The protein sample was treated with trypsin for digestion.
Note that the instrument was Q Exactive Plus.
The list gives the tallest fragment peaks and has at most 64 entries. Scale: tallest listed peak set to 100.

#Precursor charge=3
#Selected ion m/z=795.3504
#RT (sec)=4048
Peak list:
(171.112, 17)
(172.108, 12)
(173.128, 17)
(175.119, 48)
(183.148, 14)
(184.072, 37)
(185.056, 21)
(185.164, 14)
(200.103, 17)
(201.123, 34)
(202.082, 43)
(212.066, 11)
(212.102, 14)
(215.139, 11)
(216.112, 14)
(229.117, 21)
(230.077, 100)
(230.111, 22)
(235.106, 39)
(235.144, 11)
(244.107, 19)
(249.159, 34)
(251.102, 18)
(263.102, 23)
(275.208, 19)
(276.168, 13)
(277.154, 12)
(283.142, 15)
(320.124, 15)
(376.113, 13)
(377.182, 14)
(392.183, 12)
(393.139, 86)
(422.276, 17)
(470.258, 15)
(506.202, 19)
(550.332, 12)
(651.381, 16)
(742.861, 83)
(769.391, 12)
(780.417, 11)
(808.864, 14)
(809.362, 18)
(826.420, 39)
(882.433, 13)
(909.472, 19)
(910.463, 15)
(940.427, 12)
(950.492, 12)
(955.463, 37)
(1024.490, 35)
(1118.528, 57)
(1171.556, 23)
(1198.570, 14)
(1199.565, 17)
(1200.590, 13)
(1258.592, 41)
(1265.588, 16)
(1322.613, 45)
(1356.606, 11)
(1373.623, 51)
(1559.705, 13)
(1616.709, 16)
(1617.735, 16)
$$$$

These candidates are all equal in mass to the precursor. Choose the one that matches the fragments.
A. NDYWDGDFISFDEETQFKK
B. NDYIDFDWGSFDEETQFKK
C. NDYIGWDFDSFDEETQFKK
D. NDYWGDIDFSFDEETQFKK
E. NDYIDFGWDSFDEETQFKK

NDYIDFGWDSFDEETQFKK (E). Matched fragment ions of the b and y series: 11 for A, 13 for B, 12 for C, 11 for D and 15 for E.

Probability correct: 0.99
Ion assignments: y2 (275.208), y3 (422.276), y4 (550.332), y5 (651.381), y6 (780.417), y7 (909.472), y8 (1024.490), y9 (1171.556), y10 (1258.592), y11 (1373.623), y12 (1559.705), y13 (1616.709), y13²⁺ (808.864), b2 (230.077), b3 (393.139), y11-NH3 (1356.606), b2-H2O (212.066), b3-NH3 (376.113), a2 (202.082), int(DFG) (320.124), int(TQF) (377.182), int(DYI) (392.183), int(DFGW) (506.202), y13²⁺+i (809.362)